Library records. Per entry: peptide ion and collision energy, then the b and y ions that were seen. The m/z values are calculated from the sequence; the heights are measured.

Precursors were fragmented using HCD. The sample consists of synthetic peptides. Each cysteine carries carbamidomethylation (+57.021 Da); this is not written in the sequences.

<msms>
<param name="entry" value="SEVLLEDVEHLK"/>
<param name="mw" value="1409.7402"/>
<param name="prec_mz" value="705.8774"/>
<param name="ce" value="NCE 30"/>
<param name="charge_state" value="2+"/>
<mz_array>147.113 217.082 260.197 316.150 397.256 429.234 491.764 526.298 542.318 548.306 597.840 625.367 740.394 786.388 869.436 982.520 1095.604 1151.558 1194.673</mz_array>
<intensity_array>0.149 0.968 0.091 1.000 0.188 0.273 0.056 0.104 0.047 0.146 0.146 0.152 0.261 0.034 0.543 0.660 0.393 0.036 0.123</intensity_array>
<ion>"y1" "b2" "y2" "b3" "y3" "b4" "y8++" "y4" "b5" "y9++" "y10++" "y5" "y6" "b7" "y7" "y8" "y9" "b10" "y10"</ion>
</msms>

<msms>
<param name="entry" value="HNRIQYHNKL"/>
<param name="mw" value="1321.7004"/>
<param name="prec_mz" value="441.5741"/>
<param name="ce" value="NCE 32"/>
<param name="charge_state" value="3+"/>
<mz_array>132.102 204.609 252.109 260.197 261.151 325.180 406.712 408.210 475.241 532.263 593.328 649.353 812.416</mz_array>
<intensity_array>0.130 0.123 0.236 0.191 0.167 0.564 0.542 0.160 0.457 0.590 0.127 0.234 1.000</intensity_array>
<ion>"y1" "b3++" "b2" "y2" "b4++" "b5++" "b6++" "b3" "b7++" "b8++" "y9++" "b5" "b6"</ion>
</msms>

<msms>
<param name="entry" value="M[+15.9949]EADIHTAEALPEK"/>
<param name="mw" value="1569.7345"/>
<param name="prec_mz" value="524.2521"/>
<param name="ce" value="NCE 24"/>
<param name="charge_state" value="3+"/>
<mz_array>147.113 276.155 277.085 348.122 357.150 373.208 407.674 429.732 443.192 463.149 486.292 498.261 507.713 543.232 554.803 557.329 576.233 612.317 647.836 686.372 712.357 757.409 858.457 1085.457</mz_array>
<intensity_array>0.182 0.024 0.193 0.056 0.131 0.461 0.081 0.029 0.076 0.245 0.146 0.232 0.054 0.119 0.566 0.112 0.030 0.265 1.000 0.161 0.322 0.187 0.228 0.022</intensity_array>
<ion>"y1" "y2" "b2" "b3" "b6++" "y3" "b7++" "y8++" "b8++" "b4" "y4" "y9++" "b9++" "b10++" "y10++" "y5" "b5" "y11++" "y12++" "y6" "y13++" "y7" "y8" "b10"</ion>
</msms>

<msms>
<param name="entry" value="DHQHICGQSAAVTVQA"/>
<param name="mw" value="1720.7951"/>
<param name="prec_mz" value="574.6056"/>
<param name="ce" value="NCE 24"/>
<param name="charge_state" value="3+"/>
<mz_array>218.114 488.706 567.741 603.259 652.794 703.318 735.362 746.404 752.852 816.881 976.405</mz_array>
<intensity_array>0.431 0.043 0.339 1.000 0.543 0.753 0.124 0.112 0.083 0.100 0.110</intensity_array>
<ion>"y2" "b8++" "b10++" "b11++" "b12++" "b13++" "y14++" "y8" "b14++" "b15++" "b8"</ion>
</msms>